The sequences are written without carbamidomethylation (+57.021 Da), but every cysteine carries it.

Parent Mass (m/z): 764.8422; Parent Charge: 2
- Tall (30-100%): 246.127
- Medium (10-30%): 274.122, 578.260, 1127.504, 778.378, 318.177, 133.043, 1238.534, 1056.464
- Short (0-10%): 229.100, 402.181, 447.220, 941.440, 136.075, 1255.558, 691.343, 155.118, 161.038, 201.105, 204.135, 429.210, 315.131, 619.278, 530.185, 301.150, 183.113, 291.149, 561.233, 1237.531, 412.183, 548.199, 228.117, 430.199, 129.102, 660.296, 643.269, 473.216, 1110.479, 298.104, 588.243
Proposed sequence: CIQAN[+0.9840]YSLMENGK
Match confidence: confident, 99%
Modified residues: deamidation on N5
Monoisotopic mass: 1527.6698 Da
Precursor error: +0.1 ppm
Intensity explained: 83%
Cleavages seen: 10 of 12
Protein: Apolipoprotein D (APOD, P05090)
Protein positions: 61-73
Taxon: Homo sapiens
Labelled peaks: 129.102 y1-H2O | 133.043 a1 | 136.075 imm(Y) | 204.135 y2 | 246.127 a2 | 274.122 b2 | 301.150 y3-NH3 | 315.131 int(QAN[+0.9840]) | 318.177 y3 | 402.181 b3 | 429.210 y4-H2O | 430.199 y4-NH3 | 447.220 y4 | 473.216 b4 | 561.233 y5-NH3 | 578.260 y5 | 588.243 b5 | 619.278 y11-H2O++ | 691.343 y6 | 778.378 y7 | 941.440 y8 | 1056.464 y9 | 1110.479 y10-NH3 | 1127.504 y10 | 1238.534 y11-NH3 | 1255.558 y11

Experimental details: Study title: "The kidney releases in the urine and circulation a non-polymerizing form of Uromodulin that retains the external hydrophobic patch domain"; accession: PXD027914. The biological source of the sample is Homo sapiens. Recorded for this sample: material: urine; method: Orbitrap Exploris 480, FAIMS 3 compensation voltages, 180 min gradient. The sample was digested using trypsin. The peptide ions were fragmented by HCD.